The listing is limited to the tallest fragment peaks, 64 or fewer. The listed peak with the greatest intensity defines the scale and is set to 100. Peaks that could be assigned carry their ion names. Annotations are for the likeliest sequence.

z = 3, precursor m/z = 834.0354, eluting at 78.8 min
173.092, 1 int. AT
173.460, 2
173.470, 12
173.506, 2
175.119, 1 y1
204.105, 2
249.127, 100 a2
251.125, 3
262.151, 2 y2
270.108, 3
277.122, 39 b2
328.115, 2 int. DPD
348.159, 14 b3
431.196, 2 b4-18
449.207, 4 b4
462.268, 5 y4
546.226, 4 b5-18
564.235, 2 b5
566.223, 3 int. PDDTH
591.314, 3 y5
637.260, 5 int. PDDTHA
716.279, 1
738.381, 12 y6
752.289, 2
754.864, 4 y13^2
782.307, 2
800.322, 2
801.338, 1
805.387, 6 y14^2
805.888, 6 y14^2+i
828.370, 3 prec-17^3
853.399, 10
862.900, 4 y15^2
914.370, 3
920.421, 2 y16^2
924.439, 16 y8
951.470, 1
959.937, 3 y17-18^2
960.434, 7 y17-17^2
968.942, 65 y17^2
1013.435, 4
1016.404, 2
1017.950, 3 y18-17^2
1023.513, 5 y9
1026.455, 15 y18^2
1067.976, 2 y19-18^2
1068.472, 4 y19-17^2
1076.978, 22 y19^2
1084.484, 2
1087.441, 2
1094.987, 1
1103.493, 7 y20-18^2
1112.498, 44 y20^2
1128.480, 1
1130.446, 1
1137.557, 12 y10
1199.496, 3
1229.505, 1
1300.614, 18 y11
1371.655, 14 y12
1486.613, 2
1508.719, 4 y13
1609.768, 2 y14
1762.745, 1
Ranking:
1. M[Dioxidation]IATDPDDTHAYNVADFESLSR	85%
Modifications: dioxidation on M1; Precursor error: -0.7 ppm; Share of listed intensity explained: 88%; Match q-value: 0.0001; Precursor neutral mass: 2499.084 Da; Order not fixed by the main ion series: M1-I2, A15-D16, S19-L20

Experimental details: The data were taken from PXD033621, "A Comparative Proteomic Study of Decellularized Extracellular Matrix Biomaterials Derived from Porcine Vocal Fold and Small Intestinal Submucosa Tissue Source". The sample derives from Sus scrofa. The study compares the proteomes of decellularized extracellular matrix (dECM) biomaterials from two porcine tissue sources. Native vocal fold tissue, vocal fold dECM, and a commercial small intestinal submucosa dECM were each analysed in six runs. Conditions of this sample: material: small intestinal submucosa; treatment: decellularized (commercial). Protease used: trypsin. Run on Orbitrap Fusion.